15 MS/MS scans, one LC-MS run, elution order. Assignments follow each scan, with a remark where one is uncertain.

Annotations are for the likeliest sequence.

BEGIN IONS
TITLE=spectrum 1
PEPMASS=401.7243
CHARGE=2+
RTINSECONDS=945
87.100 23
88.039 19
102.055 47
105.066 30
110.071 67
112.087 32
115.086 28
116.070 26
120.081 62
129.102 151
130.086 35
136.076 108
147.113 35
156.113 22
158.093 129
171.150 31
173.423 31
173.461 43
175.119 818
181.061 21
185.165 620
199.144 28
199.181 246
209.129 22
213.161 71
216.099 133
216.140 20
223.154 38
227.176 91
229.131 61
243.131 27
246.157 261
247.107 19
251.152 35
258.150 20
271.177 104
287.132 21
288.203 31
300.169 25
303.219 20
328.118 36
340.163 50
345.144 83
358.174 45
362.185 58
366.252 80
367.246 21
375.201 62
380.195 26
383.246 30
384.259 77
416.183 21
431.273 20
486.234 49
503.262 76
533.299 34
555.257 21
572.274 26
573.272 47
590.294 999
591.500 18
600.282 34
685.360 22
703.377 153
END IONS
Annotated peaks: 175.119 [y1 +R], 246.157 [y2 +A], 375.201 [y3 +E], 503.262 [y4 +Q], 590.294 [y5 +S], 703.377 [y6 +I], 213.161 [b2 +VI], 158.093 [y1-NH3], 229.131 [y2-NH3], 358.174 [y3-NH3], 486.234 [y4-NH3], 243.131 [y4-H2O 2+], 685.360 [y6-H2O], 185.165 [a2], 216.099 [int SQ], 345.144 [int SQE], 416.183 [int SQEA], 102.055 [E immonium], 112.087 [R-NH3 immonium]
Interpretation: VISQEAR
Confidence: confident
Theoretical neutral mass: 801.4345 Da | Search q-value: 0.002 | Precursor neutral mass: 801.434 Da | Order not shown by the fragments: none

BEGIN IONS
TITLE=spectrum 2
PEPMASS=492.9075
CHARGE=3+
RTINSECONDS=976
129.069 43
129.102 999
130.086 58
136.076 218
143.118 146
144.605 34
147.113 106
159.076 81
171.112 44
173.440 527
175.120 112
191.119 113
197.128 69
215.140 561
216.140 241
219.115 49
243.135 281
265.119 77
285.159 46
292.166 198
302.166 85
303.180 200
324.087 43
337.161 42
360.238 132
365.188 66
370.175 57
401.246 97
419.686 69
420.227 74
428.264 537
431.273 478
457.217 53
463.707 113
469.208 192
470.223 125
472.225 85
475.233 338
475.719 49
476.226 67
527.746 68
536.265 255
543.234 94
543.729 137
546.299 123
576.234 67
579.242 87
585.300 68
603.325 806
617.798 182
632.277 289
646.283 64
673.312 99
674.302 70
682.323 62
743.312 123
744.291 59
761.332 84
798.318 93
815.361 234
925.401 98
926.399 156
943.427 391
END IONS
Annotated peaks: -
Interpretation: no reliable match
Precursor neutral mass: 1475.701 Da

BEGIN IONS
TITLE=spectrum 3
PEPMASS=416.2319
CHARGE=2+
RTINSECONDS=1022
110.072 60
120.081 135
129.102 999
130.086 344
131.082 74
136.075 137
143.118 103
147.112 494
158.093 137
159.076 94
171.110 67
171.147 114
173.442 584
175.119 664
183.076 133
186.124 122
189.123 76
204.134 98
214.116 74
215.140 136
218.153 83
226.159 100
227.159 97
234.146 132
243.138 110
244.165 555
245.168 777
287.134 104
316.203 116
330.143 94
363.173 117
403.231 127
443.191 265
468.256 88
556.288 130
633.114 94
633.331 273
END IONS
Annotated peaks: -
Interpretation: unassigned
Precursor neutral mass: 830.449 Da

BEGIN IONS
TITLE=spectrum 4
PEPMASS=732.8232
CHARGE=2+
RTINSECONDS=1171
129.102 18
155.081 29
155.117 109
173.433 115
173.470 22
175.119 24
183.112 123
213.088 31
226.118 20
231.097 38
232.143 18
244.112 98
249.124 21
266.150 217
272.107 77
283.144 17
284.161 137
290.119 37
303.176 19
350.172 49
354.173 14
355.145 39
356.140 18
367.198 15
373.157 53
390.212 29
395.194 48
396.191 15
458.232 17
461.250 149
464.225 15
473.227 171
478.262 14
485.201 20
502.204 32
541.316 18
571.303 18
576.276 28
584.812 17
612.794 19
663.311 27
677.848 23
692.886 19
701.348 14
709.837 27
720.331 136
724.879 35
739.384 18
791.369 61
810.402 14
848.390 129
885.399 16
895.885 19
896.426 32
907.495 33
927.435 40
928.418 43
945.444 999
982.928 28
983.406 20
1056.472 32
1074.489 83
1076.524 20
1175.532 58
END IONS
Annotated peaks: -
Interpretation: unassigned
Precursor neutral mass: 1463.632 Da

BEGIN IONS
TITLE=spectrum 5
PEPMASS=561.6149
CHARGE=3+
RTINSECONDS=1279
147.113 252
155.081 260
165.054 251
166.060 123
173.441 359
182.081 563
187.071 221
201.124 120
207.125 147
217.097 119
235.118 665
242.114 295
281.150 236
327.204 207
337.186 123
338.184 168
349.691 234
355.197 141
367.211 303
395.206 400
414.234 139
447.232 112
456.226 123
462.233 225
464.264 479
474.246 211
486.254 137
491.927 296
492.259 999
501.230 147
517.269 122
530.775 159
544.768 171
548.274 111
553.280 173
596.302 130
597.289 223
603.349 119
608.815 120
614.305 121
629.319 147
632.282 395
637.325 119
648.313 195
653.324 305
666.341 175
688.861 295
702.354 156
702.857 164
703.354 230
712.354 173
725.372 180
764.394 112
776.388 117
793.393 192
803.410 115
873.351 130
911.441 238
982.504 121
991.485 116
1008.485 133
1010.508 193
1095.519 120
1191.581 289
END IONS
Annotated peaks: 147.113 [y1 +K], 1191.581 [y10], 596.302 [y10 2+], 653.324 [y11 2+ +N], 702.857 [y12 2+ +V], 776.388 [y13 2+ +F], 530.775 [y9-NH3 2+], 703.354 [y12 2+ M+1]
Interpretation: MFVNNKIEANM[Oxidation]DIK
Confidence: doubtful
Precursor neutral mass: 1681.823 Da

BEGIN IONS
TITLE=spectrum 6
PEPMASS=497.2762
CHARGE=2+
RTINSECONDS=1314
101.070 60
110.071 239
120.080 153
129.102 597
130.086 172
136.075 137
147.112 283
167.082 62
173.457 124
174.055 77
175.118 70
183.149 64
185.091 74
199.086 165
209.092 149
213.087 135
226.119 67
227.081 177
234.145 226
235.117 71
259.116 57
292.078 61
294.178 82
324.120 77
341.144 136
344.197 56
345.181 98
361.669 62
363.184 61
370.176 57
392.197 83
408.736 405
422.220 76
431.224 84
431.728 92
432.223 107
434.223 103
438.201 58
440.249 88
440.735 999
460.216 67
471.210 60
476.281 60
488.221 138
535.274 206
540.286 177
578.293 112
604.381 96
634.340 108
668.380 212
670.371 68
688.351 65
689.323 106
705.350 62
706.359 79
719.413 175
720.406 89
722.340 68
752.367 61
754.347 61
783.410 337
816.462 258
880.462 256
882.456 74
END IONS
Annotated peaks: 147.112 [y1 +K], 294.178 [y2 +F], 540.286 [y4 +VM[Oxidation]], 668.380 [y5 +K], 783.410 [y6 +D], 880.462 [y7 +P], 440.735 [y7 2+], 129.102 [y1-H2O], 130.086 [y1-NH3], 604.381 [y5-CH4SO], 719.413 [y6-CH4SO], 816.462 [y7-CH4SO], 408.736 [y7-CH4SO 2+], 431.728 [y7-H2O 2+], 432.223 [y7-NH3 2+], 183.149 [a2], 440.249 [int PDKV], 120.080 [F immonium]
Interpretation: IPDKVM[Oxidation]FK
Confidence: fairly confident
Theoretical neutral mass: 992.5365 Da | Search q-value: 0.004 | Precursor neutral mass: 992.538 Da | Order not shown by the fragments: V5-M6

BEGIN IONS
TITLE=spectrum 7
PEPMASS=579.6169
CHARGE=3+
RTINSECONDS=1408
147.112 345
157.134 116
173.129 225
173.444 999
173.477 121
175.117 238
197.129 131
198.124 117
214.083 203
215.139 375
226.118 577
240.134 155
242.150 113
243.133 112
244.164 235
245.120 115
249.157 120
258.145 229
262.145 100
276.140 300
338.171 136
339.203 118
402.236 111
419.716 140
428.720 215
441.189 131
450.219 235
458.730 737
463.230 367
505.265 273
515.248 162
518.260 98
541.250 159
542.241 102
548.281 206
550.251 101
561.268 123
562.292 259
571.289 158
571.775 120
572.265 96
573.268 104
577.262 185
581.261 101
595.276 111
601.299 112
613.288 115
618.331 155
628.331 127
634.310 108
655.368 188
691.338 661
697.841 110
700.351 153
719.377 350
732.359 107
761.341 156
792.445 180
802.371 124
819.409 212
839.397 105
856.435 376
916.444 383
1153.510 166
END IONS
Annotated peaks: -
Interpretation: unidentified
Precursor neutral mass: 1735.829 Da

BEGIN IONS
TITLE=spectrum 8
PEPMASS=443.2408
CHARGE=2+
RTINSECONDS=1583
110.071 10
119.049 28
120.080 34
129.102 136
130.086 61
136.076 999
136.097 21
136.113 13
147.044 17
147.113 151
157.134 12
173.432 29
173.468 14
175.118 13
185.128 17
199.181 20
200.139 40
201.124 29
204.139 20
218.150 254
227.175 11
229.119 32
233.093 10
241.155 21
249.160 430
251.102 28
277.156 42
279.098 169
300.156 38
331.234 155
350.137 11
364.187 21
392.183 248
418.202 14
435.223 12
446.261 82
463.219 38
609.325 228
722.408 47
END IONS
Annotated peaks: 147.113 [y1 +K], 218.150 [y2 +A], 331.234 [y3 +L], 446.261 [y4 +D], 609.325 [y5 +Y], 722.408 [y6 +I], 277.156 [b2 +YI], 129.102 [y1-H2O], 130.086 [y1-NH3], 200.139 [y2-H2O], 201.124 [y2-NH3], 249.160 [a2], 157.134 [int LA-CO], 185.128 [int LA], 229.119 [int DL], 251.102 [int YD-CO], 279.098 [int YD], 300.156 [int DLA], 392.183 [int IYD], 463.219 [int YDLA], 136.076 [Y immonium]
Interpretation: YIYDLAK
Confidence: confident
Theoretical neutral mass: 884.4644 Da | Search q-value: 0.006 | Precursor neutral mass: 884.467 Da | Order not shown by the fragments: none

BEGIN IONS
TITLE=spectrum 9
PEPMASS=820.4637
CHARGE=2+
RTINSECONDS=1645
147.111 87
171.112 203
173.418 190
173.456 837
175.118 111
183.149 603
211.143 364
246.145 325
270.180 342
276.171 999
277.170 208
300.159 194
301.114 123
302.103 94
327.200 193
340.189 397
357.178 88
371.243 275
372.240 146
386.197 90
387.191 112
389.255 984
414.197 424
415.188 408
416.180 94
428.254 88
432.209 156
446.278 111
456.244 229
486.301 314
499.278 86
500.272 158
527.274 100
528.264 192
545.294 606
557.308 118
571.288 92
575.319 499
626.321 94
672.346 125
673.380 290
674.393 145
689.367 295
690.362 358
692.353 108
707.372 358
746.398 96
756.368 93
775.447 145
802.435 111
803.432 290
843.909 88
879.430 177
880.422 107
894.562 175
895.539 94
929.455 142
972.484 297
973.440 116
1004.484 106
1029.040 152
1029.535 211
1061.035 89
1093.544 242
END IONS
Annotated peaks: -
Interpretation: unidentified
Precursor neutral mass: 1638.913 Da

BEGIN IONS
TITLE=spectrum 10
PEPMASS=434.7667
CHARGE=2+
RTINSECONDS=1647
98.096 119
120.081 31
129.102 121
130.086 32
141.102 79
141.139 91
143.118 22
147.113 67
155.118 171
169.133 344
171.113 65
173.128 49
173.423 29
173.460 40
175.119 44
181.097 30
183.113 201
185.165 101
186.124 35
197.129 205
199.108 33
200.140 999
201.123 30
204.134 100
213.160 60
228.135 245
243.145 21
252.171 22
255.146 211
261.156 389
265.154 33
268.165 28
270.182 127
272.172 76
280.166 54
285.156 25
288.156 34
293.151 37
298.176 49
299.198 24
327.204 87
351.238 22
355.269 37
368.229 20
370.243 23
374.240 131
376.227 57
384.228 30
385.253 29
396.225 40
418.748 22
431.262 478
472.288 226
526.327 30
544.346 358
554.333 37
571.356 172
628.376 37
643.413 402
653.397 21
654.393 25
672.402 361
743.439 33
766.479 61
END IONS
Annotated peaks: -
Interpretation: none found
Precursor neutral mass: 867.519 Da

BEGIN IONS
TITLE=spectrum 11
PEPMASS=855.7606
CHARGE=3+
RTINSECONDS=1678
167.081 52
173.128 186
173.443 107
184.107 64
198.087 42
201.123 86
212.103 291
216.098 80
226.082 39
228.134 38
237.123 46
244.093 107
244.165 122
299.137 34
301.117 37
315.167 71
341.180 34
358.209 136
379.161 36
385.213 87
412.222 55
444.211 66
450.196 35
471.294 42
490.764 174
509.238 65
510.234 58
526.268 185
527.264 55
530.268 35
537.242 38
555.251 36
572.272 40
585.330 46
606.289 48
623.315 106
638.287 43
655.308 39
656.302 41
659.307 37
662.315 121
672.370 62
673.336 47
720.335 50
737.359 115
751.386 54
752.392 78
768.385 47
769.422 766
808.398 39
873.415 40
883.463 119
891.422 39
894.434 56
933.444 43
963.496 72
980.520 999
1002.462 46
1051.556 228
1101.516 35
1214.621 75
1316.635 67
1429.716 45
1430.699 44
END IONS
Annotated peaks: -
Interpretation: no confident match
Precursor neutral mass: 2564.260 Da

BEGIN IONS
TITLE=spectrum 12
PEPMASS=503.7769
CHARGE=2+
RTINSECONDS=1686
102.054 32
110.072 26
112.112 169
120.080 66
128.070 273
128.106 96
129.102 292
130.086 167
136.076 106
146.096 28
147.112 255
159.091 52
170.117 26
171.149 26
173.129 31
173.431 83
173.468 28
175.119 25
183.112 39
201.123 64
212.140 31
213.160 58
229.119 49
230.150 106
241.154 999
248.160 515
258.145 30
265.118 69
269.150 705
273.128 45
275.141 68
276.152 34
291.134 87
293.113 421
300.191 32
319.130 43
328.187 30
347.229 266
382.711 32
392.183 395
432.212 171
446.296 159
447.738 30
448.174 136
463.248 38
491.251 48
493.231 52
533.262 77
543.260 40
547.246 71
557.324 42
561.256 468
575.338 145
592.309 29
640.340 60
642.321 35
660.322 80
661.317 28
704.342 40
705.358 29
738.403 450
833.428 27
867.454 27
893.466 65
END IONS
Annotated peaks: -
Interpretation: not identified
Precursor neutral mass: 1005.539 Da

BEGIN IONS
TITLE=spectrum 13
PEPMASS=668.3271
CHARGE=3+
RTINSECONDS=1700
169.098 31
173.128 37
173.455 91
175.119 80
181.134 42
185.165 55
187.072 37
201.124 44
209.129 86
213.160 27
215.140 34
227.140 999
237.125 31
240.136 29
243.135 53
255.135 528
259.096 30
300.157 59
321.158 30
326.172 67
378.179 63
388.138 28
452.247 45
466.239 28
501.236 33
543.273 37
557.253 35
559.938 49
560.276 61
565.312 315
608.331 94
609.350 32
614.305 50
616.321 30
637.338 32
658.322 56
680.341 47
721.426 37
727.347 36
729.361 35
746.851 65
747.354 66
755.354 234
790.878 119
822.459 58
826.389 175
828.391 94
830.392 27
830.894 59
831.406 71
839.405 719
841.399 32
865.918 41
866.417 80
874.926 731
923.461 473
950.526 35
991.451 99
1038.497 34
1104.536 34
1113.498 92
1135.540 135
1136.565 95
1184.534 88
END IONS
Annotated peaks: 727.347 [y6], 828.391 [y7 +T], 991.451 [y8 +Y], 1104.536 [y9 +I], 187.072 [b2 +AD], 300.157 [b3 +I], 466.239 [y4-H2O]
Interpretation: ADIVIEEEIYTNEEAHK
Confidence: leaning
Precursor neutral mass: 2001.959 Da

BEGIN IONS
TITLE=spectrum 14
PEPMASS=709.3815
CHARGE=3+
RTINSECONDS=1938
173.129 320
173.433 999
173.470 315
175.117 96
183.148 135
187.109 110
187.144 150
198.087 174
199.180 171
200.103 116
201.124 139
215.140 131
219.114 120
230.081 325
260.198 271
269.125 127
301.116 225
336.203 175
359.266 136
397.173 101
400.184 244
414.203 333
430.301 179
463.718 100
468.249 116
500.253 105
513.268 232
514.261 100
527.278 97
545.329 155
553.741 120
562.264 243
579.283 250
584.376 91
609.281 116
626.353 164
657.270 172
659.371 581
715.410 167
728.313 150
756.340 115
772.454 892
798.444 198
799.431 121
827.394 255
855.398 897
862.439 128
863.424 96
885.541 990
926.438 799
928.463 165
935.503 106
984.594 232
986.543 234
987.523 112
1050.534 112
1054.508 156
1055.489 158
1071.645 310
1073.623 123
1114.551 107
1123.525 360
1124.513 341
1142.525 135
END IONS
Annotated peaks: -
Interpretation: unidentified
Precursor neutral mass: 2125.123 Da

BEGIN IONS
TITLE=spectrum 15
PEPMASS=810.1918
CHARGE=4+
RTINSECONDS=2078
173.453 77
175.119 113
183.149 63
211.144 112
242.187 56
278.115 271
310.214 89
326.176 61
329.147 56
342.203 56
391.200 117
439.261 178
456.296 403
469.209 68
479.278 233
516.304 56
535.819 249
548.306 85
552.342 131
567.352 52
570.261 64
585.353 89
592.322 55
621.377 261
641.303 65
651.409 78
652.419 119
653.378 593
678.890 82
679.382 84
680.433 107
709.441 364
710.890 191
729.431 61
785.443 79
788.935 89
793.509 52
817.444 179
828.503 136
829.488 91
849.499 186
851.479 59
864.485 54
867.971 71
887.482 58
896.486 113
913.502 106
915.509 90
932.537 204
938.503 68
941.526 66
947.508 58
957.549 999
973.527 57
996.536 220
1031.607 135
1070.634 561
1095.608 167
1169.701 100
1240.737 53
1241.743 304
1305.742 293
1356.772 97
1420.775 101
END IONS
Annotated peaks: -
Interpretation: no reliable match
Precursor neutral mass: 3236.738 Da

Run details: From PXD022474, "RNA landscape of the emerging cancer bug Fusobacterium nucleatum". Organism(s): Fusobacterium nucleatum subsp. nucleatum ATCC 23726. Conditions of this sample: strain: ATCC 23726. Proteolysis: trypsin. The mass spectrometer used was Orbitrap Fusion, with HCD as the fragmentation method.